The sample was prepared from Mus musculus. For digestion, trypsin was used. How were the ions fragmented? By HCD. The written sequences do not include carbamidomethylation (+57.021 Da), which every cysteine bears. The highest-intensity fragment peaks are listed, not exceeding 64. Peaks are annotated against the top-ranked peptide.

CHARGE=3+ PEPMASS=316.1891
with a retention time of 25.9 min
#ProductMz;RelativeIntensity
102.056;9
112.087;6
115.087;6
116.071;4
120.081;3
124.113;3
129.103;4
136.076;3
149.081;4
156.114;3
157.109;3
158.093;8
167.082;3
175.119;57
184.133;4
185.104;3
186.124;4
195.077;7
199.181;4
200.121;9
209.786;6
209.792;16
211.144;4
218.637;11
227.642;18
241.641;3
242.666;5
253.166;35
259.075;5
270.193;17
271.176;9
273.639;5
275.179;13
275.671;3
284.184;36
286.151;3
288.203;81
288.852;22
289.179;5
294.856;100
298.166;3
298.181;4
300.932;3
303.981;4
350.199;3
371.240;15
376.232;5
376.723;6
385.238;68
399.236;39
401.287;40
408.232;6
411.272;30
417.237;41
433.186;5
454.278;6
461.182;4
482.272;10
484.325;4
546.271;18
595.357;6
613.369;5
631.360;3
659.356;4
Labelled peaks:
y(1) 175.119
y(2) 288.203
y(3) 401.287
y(6)^2 417.237
b(2) 270.193
b(3) 399.236
b(3)^2 200.121
b(4) 546.271
b(4)^2 273.639
b(5) 659.356
y(1)-H2O 157.109
y(1)-NH3 158.093
y(2)-NH3 271.176
y(4)-CH4SO 484.325
y(5)-CH4SO 613.369
y(6)-CH4SO^2 385.238
y(6)-H2O^2 408.232
b(2)-NH3 253.166
b(4)-CH4SO 482.272
b(5)-CH4SO 595.357
a(3) 371.240
a(5) 631.360
parent-CH4SO^3 294.856
internal RE 286.151
internal REM[Oxidation] 433.186
immonium E 102.056
immonium R-NH3 112.087
Assignment: LREM[Oxidation]LIR
Reliability: confident
Modified residues: oxidation on M4
Calculated monoisotopic mass: 945.5430 Da
Mass error: +2.6 ppm
Intensity explained: 69%
Cleavages seen: 6 of 6
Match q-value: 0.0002
Precursor neutral mass: 945.545 Da
Order not shown by the fragments: none